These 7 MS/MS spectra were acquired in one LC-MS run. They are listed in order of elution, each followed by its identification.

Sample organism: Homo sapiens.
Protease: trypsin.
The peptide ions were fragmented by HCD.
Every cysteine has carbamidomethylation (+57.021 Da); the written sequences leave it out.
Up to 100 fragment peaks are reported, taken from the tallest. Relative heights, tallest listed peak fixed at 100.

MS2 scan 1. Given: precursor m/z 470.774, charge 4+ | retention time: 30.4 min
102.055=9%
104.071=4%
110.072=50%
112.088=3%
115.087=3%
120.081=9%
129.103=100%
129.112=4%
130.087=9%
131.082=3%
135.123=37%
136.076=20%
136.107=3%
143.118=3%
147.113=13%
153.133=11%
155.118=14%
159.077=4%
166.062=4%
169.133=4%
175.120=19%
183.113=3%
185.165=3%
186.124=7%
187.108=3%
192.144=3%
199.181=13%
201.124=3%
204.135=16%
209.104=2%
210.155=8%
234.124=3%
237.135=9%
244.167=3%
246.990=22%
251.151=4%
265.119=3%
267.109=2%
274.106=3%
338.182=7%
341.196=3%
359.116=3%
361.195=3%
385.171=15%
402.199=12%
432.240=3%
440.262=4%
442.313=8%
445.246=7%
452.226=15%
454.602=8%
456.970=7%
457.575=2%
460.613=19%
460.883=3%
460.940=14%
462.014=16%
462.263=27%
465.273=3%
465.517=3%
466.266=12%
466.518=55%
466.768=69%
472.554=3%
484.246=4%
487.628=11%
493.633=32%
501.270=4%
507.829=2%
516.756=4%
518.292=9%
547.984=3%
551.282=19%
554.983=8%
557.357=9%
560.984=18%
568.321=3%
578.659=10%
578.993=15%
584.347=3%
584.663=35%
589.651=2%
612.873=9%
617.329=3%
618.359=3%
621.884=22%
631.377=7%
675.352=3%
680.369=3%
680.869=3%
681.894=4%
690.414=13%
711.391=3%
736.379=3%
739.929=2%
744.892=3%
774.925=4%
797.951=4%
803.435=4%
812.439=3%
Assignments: y1 +K (147.113) | y2 +G (204.135) | y5 +GEK (518.292) | y6 +L (631.377) | y9^2 +RKV (507.829) | y10^2 +V (557.357) | y11^2 +E (621.884) | y12^2 +H (690.414) | y12^3 (460.613) | y13^2 +V (739.929) | y13^3 (493.633) | y15^3 +SD (560.984) | y16^3 +A (584.663) | b4 (402.199) | b5 +V (501.270) | b12^2 (681.894) | b14^2 +GE (774.925) | b16^3 +KG (578.659) | y1-18 (129.103) | y1-17 (130.087) | y2-18 (186.124) | y2-17 (187.108) | y11-18^2 (612.873) | b2-17 (183.113) | b4-17 (385.171) | b5-17 (484.246) | parent-18^4 (466.266) | parent-17^4 (466.518) | internal ASD (274.106) | imm(E) (102.055) | imm(H) (110.072) | imm(R-17) (112.088) | imm(R) (129.112) | parent-17^4 iso1 (466.768) | b16^3 iso1 (578.993)
Proposed sequence: KASDVHEVRKVLGEKGK - 99%
PTMs: none; Chemical formula: C81H142N26O25; Monoisotopic mass: 1879.0639 Da; Cleavages seen: 12 of 16; Organism: Homo sapiens; Residues whose order the peaks leave open: S3-D4, R9-V11, G13-E14

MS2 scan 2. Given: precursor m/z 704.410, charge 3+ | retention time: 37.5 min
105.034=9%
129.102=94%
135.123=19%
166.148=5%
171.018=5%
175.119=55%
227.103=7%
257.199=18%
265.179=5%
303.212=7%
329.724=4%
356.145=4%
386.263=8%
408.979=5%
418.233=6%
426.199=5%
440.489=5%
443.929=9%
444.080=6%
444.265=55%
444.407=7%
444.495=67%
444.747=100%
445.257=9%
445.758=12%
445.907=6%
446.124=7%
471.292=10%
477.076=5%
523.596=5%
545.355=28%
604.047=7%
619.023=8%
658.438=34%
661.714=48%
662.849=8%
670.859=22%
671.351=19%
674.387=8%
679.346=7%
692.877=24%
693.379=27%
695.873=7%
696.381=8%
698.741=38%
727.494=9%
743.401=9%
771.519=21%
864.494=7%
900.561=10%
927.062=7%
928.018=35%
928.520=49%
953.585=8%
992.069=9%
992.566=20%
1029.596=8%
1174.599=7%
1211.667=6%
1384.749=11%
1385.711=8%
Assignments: y1 +R (175.119) | y2 +K (303.212) | y4 +NK (545.355) | y5 +L (658.438) | y5^2 (329.724) | y6 +I (771.519) | y6^2 (386.263) | y7 +E (900.561) | y8 +E (1029.596) | y11 +PEE (1384.749) | y11^2 (692.877) | y12^2 +T (743.401) | y16^2 (928.018) | y17^2 +K (992.069) | y17^3 (661.714) | b2 +KK (257.199) | b2^2 (129.102) | b7 (727.494) | b9 +PE (953.585) | b11 +EE (1211.667) | b12^2 +E (670.859) | parent-17^3 (698.741) | internal PE (227.103) | internal PEE (356.145) | y11^2 iso1 (693.379) | y16^2 iso1 (928.520) | y17^2 iso1 (992.566)
Proposed sequence: KKGAKLTPEEEEILNKKR - 99%
PTMs: none; Chemical formula: C92H163N27O29; Monoisotopic mass: 2110.2110 Da; Cleavages seen: 12 of 17; Organism: Homo sapiens; Residues whose order the peaks leave open: G3-L6, P8-E9, N15-K16

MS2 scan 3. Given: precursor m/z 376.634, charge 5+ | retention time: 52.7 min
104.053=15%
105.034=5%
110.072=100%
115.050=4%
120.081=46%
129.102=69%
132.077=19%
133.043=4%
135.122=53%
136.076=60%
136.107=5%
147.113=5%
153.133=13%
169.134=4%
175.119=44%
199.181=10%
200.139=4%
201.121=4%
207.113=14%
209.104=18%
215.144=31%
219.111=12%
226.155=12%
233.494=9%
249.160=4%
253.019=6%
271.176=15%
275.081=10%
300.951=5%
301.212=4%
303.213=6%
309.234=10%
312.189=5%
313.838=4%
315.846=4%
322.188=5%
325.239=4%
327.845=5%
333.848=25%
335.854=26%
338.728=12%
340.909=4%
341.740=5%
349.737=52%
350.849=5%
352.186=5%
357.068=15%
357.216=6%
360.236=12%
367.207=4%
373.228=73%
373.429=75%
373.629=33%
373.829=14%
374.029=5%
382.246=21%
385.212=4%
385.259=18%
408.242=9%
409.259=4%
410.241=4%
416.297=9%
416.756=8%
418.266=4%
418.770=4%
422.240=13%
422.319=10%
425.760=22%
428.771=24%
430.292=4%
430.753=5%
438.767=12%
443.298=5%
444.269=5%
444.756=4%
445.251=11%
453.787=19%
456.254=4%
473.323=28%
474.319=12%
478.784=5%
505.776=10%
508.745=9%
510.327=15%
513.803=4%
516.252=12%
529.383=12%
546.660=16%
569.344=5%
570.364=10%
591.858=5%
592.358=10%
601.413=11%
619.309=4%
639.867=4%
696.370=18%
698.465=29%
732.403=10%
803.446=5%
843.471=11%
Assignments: y1 +R (175.119) | y2 +K (303.213) | y3 +G (360.236) | y4 +L (473.323) | y5 +K (601.413) | y5^2 (301.212) | y6 +P (698.465) | y6^2 (349.737) | y6^3 (233.494) | y7^2 +H (418.266) | y8^2 +A (453.787) | y9^2 +I (510.327) | y10^2 +Y (591.858) | y14^3 (546.660) | b3 +KLD (357.216) | b7^2 (430.753) | b11^2 (639.867) | b7-17 (843.471) | b7-17^2 (422.240) | b8-17^2 (478.784) | b9-18^2 (513.803) | parent-17^5 (373.228) | internal IAH (322.188) | internal DRLA (456.254) | imm(H) (110.072) | imm(Y) (136.076) | parent-17^5 iso1 (373.429) | parent-17^5 iso2 (373.629) | parent-17^5 iso3 (373.829) | y7^2 iso1 (418.770)
Proposed sequence: KLDRLAYIAHPKLGKR - 99%
PTMs: none; Chemical formula: C86H147N27O20; Monoisotopic mass: 1878.1316 Da; Cleavages seen: 12 of 15; Organism: Homo sapiens; Residues whose order the peaks leave open: K1-L2, R4-A6

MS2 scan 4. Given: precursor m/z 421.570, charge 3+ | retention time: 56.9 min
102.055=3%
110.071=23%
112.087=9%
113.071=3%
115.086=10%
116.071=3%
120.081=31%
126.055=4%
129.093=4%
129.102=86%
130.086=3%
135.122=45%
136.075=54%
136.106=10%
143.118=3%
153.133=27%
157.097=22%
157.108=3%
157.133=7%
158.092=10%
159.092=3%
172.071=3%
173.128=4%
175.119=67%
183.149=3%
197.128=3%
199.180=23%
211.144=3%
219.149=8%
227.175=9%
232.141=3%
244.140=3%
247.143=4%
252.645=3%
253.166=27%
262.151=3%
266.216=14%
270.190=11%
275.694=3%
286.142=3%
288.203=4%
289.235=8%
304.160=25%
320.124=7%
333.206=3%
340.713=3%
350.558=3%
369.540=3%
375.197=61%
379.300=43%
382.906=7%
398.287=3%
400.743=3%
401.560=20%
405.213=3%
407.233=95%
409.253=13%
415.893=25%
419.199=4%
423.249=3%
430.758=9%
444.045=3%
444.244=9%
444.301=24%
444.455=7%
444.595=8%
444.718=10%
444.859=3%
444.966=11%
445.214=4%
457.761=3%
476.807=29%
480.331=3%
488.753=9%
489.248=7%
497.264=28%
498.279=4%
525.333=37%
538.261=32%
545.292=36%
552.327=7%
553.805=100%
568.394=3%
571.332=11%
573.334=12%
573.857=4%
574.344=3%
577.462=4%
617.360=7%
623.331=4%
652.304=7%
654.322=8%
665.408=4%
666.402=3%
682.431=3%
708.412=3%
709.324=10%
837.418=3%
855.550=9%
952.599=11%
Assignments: y1 +R (175.119) | y2 +E (304.160) | y3 +A (375.197) | y4 +Y (538.261) | y5 +N (652.304) | y6 +G (709.324) | y7 +K (837.418) | y8^2 +R (497.264) | y9^2 +L (553.805) | y9^3 (369.540) | b1 +[+43.0058]-L (157.097) | y1-18 (157.108) | y1-17 (158.092) | y8-17^2 (488.753) | y9-17^2 (545.292) | b3-17 (409.253) | b6-17 (708.412) | a1 (129.102) | a3 (398.287) | parent-17^3 (415.893) | internal GN (172.071) | internal LR (270.190) | imm(E) (102.055) | imm(R-17) (112.087) | imm(Y) (136.075)
Proposed sequence: [+43.0058]-LLRKGNYAER - 99%
PTMs: carbamylation on the N-terminus; Chemical formula: C54H91N19O16; Monoisotopic mass: 1261.6891 Da; Cleavages seen: 9 of 9; Residues whose order the peaks leave open: none

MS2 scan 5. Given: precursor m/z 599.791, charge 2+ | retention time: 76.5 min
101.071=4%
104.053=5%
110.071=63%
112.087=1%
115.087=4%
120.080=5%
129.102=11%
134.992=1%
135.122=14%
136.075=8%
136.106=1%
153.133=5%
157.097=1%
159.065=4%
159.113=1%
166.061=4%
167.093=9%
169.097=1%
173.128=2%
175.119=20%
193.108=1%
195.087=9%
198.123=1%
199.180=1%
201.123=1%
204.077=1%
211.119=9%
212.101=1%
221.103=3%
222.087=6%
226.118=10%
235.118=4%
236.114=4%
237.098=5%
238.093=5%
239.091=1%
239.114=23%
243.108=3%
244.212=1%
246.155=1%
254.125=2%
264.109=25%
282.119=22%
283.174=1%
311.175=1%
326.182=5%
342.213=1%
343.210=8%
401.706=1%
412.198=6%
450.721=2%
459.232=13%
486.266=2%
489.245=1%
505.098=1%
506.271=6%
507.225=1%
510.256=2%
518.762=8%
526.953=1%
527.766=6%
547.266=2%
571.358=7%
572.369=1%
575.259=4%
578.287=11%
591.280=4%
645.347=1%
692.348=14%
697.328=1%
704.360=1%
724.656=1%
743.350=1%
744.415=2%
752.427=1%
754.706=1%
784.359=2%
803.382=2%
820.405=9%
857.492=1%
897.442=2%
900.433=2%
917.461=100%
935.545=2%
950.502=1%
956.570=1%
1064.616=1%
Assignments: y1 +R (175.119) | y2 +A (246.155) | y3 +P (343.210) | y4 +Y (506.271) | y5 +W (692.348) | y6 +Q (820.405) | y7 +P (917.461) | y7^2 (459.232) | y8^2 +H (527.766) | b2 +[+43.0058]-TH (282.119) | b4 +PQ (507.225) | y3-17 (326.182) | y4-17 (489.245) | y6-17 (803.382) | y7-17 (900.433) | y7-17^2 (450.721) | b2-18 (264.109) | a2 (254.125) | parent-17^2 (591.280) | internal PA (169.097) | internal PQ-28 (198.123) | internal PQ (226.118) | internal HP (235.118) | internal PQW (412.198) | internal PQWY (575.259) | internal PQWYPA (743.350) | imm(Q) (101.071) | imm(H) (110.071) | imm(R-17) (112.087) | imm(Y) (136.075)
Proposed sequence: [+43.0058]-THPQWYPAR - 99%
PTMs: carbamylation on the N-terminus; Chemical formula: C55H75N17O14; Monoisotopic mass: 1197.5679 Da; Cleavages seen: 8 of 8; Organism: Homo sapiens; Residues whose order the peaks leave open: none

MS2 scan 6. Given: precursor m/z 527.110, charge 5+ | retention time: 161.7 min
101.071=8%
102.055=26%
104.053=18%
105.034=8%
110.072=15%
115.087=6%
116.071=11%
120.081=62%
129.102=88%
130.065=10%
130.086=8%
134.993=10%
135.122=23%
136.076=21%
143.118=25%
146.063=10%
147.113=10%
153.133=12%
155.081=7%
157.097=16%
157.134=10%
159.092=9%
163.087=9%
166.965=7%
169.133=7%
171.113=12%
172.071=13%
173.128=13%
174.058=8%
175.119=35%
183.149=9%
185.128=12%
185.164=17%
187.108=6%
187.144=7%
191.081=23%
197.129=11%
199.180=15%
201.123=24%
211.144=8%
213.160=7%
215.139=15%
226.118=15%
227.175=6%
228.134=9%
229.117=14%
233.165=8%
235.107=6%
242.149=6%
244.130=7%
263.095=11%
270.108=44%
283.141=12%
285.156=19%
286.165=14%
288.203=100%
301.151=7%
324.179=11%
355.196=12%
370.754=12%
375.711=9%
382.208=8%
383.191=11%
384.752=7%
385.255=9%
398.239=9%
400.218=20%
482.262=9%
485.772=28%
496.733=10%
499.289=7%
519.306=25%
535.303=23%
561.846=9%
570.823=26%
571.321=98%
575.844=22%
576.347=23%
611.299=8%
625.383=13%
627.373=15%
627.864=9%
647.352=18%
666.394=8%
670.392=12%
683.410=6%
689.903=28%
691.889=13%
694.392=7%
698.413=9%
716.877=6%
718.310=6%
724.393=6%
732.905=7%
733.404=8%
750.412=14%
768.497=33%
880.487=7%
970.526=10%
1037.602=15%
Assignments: y1 +R (175.119) | y2 +I (288.203) | y5 +PAD (571.321) | y5^2 (286.165) | y6 +V (670.392) | y9 +GDK (970.526) | y9^2 (485.772) | y9^3 (324.179) | y10^2 +V (535.303) | y11^2 +A (570.823) | y12^2 +I (627.373) | y13^2 +E (691.889) | b7 (768.497) | b7^2 (384.752) | b10 +PGD (1037.602) | b10^2 (519.306) | b11^2 +I (575.844) | b12^2 +V (625.383) | b13^2 +E (689.903) | y14-17^2 (732.905) | internal AVG (228.134) | internal PGD (270.108) | internal GDK (301.151) | internal PGDI (383.191) | internal VGDK (400.218) | internal PGDIV (482.262) | imm(E) (102.055) | b11^2 iso1 (576.347) | y14-17^2 iso1 (733.404)
Proposed sequence: IKAKDIVPGDIVEIAVGDKVPADIR - 99%
PTMs: none; Chemical formula: C118H203N31O36; Monoisotopic mass: 2630.5007 Da; Cleavages seen: 12 of 24; Organism: Homo sapiens; Residues whose order the peaks leave open: I1-V7, P8-D10, G17-K19, P21-D23

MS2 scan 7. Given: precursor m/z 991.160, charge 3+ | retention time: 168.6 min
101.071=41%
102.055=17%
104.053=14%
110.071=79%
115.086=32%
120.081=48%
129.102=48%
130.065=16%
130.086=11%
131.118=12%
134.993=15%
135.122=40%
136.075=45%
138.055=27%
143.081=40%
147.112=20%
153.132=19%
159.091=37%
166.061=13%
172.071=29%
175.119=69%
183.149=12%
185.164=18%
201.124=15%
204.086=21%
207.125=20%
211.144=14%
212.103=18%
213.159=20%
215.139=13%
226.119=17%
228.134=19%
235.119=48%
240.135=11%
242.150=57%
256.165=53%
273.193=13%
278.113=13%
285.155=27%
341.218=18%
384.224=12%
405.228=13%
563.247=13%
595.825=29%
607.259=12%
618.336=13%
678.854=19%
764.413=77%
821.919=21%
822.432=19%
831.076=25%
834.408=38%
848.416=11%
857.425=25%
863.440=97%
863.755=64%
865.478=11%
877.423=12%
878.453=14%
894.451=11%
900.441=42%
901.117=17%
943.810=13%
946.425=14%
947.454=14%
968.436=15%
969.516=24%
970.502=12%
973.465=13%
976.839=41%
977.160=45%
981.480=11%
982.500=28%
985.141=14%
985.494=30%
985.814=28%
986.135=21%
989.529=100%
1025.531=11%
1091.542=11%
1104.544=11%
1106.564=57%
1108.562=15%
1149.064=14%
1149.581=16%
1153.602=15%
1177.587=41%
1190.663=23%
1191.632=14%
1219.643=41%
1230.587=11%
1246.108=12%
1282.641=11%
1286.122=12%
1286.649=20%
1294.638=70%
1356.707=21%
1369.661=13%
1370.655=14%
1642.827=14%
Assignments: y1 +R (175.119) | y3 +MV (405.228) | y6 +PYV (764.413) | y9 +QDV (1106.564) | y10 +L (1219.643) | y11 +H (1356.707) | y11^2 (678.854) | y14 +GTQ (1642.827) | y14^2 (821.919) | y21^2 (1149.064) | y22^2 +G (1177.587) | y23^2 +H (1246.108) | y24^2 +P (1294.638) | y26^3 +IQ (943.810) | b1 +[+43.0058]-V (143.081) | b2 +I (256.165) | b3 +Q (384.224) | b5 +PH (618.336) | b21^2 (1104.544) | y17-18^2 (982.500) | y24-17^2 (1286.122) | b14-17 (1369.661) | a1 (115.086) | parent-17^3 (985.494) | internal GGG (172.071) | imm(Q) (101.071) | imm(E) (102.055) | imm(M) (104.053) | imm(H) (110.071) | imm(Y) (136.075) | b14-17 iso1 (1370.655)
Proposed sequence: [+43.0058]-VIQPHGGGSNPLEGTQHLQDVPYVMVR - 99%
PTMs: carbamylation on the N-terminus; Chemical formula: C129H203N39O40S; Monoisotopic mass: 2970.4770 Da; Cleavages seen: 13 of 26; Organism: Homo sapiens; Residues whose order the peaks leave open: G7-E13, G14-Q16, Q19-V21, P22-V24, M25-V26